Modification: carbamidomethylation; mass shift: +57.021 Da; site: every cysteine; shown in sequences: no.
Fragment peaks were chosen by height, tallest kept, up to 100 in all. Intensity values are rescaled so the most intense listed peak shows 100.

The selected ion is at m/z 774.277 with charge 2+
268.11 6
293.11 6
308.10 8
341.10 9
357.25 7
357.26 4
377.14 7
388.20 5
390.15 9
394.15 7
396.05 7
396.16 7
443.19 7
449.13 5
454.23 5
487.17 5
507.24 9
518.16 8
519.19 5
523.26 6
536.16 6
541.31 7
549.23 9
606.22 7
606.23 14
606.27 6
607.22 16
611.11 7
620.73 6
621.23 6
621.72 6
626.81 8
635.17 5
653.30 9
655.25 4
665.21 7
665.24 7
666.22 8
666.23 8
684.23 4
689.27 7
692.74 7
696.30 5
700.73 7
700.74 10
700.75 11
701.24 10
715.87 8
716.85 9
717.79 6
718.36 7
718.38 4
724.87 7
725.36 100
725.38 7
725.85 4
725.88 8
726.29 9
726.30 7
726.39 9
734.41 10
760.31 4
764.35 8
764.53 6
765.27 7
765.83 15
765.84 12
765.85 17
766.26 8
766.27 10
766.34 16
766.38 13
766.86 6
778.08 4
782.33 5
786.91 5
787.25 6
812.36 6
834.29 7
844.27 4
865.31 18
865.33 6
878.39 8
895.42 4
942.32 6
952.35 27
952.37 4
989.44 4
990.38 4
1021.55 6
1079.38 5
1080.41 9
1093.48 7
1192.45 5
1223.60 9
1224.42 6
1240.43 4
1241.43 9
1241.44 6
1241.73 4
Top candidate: FCCQSCVSEY[Phospho]K - highly likely
Modifications: phosphorylation on Y10 | Calculated mass: 1546.5292 Da | Bond coverage: 8 of 10 | Organism: Homo sapiens | Residues whose order the peaks leave open: C6-V7, Y10-K11
Fragment matches:
308.10	b2
390.15	y2
519.19	y3
606.22	y4
620.73	y9++
621.23	y9++ isotope
665.21	b5-H2O
700.73	y10++
701.24	y10++ isotope
765.27	prec-H2O++
865.31	y6
942.32	b7
952.35	y7
1080.41	y8
1240.43	y9
1241.44	y9 isotope

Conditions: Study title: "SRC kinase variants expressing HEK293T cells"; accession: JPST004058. Species: Homo sapiens. Recorded for this sample: strain: HEK293T; material: cell lysate; extract: TiO2 phosphopeptide enrichment. Digestion was done with trypsin.